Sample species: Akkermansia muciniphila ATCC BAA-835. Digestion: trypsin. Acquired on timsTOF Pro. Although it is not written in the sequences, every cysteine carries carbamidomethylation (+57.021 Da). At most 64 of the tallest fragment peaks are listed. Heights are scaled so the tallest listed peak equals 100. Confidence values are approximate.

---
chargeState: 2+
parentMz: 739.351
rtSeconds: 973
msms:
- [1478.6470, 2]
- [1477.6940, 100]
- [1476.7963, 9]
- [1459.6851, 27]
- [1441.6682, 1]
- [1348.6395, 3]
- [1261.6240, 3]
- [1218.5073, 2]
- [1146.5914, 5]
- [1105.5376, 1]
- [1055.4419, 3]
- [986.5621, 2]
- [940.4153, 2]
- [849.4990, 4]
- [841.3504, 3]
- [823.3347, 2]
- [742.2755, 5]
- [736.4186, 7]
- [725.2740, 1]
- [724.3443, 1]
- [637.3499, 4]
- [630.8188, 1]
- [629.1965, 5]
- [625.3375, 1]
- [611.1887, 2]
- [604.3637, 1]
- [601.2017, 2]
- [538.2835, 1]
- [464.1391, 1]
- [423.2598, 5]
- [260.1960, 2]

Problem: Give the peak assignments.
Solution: 260.20 is y2 +LK, 423.26 is y3 +Y, 538.28 is y4 +D, 637.35 is y5 +V, 736.42 is y6 +V, 849.50 is y7 +L, 986.56 is y8 +H, 1146.59 is y9 +C, 1261.62 is y10 +D, 1348.64 is y11 +S, 629.20 is b5, 742.28 is b6 +L, 841.35 is b7 +V, 940.42 is b8 +V, 1055.44 is b9 +D, 1218.51 is b10 +Y, 611.19 is b5-H2O, 823.33 is b7-H2O, 601.20 is a5, 1477.69 is precursor

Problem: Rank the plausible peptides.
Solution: ESDCHLVVDYLK
Probability: 0.99
Not ruled out: -